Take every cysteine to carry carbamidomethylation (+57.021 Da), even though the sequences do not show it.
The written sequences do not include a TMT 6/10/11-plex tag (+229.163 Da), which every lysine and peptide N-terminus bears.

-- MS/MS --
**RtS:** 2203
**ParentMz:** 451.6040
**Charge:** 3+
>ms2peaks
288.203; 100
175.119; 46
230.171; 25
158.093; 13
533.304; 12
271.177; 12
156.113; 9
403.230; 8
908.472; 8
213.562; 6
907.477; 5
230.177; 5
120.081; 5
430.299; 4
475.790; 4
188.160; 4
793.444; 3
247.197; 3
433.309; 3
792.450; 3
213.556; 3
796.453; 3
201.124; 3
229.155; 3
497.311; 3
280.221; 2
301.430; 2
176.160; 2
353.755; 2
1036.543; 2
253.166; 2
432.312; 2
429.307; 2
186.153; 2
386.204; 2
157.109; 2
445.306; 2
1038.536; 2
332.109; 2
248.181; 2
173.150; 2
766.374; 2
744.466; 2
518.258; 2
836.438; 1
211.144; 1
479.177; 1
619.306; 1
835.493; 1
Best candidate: KFTDDLR, probability 0.99
Formula: C55[13C]8H103N13[15N]2O17
Calculated mass: 1351.7865 Da
Precursor mass error: +2.7 ppm
Share of listed intensity explained: 70%
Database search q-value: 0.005
Protein's organism: Mus musculus
Peak annotations: 120.081: F immonium | 157.109: y1-H2O+ | 158.093: y1-NH3+ | 175.119: y1+ | 230.171: tag ion | 271.177: y2-NH3+ | 288.203: y2+ | 332.109: int(TDD) | 386.204: y3-NH3+ | 403.230: y3+ | 475.790: b4++ | 479.177: int(FTDD) | 518.258: y4+ | 533.304: b5++ | 619.306: y5+ | 766.374: y6+

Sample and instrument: Organism(s): Mus musculus. Sample conditions: run type: fraction series; material: hippocampus; time: 12 months of age; extract: RIPA-insoluble fraction (8 M urea, 2% SDS); tmt mix: wild type and N40K transgenic; fraction: 15. The proteins had been digested by trypsin. Instrument used: Q Exactive HF. Fragmentation used: HCD.